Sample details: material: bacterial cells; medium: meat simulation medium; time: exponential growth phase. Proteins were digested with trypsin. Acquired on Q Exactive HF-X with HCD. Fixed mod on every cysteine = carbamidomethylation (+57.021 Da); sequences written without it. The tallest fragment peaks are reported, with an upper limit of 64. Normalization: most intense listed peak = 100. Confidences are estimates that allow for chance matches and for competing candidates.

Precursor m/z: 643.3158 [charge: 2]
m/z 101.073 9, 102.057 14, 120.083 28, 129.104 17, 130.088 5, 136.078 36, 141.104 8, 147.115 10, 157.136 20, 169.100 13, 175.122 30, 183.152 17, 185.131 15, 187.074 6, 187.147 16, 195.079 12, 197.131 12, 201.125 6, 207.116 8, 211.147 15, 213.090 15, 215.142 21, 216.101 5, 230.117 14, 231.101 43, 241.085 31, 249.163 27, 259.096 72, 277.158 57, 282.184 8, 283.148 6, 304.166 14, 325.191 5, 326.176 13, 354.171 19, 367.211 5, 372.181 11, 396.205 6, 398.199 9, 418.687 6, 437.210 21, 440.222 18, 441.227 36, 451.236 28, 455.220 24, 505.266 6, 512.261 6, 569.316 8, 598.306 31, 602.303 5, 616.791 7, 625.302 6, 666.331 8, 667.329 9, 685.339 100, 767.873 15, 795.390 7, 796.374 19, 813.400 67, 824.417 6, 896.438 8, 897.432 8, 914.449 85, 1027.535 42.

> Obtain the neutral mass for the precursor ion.
The expression (m/z − 1.00728) × 2 evaluates to 1284.617 Da.

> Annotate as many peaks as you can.
101.073 = Imm-Q, 102.057 = a1, 120.083 = Imm-F, 175.122 = y1, 187.147 = int(LT-CO), 197.131 = int(LT-H2O), 215.142 = int(LT), 216.101 = int(QS), 230.117 = int(TQ), 231.101 = a2, 241.085 = b2-H2O, 259.096 = b2, 304.166 = y2, 354.171 = b3-H2O, 372.181 = b3, 398.199 = y6-H2O 2+, 451.236 = y3, 455.220 = b4-H2O, 505.266 = y8-H2O 2+, 598.306 = y4, 667.329 = y5-H2O, 685.339 = y5, 795.390 = y6-H2O, 796.374 = y6-NH3, 813.400 = y6, 896.438 = y7-H2O, 914.449 = y7, 1027.535 = y8

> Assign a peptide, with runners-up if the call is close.
#1 EELTQSFFER (prob. 0.99)

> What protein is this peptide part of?
Class I SAM-dependent rRNA methyltransferase (CKN69_12865, A0A2R8A2A3, Carnobacterium divergens), residues 70 to 79.

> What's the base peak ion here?
The signal at m/z 685.339 corresponds to y5, namely the last 5 residues (SFFER), charge 1+.

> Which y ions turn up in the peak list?
y1, y2, y3, y4, y5, y6, y7 and y8.

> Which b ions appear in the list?
b2 and b3.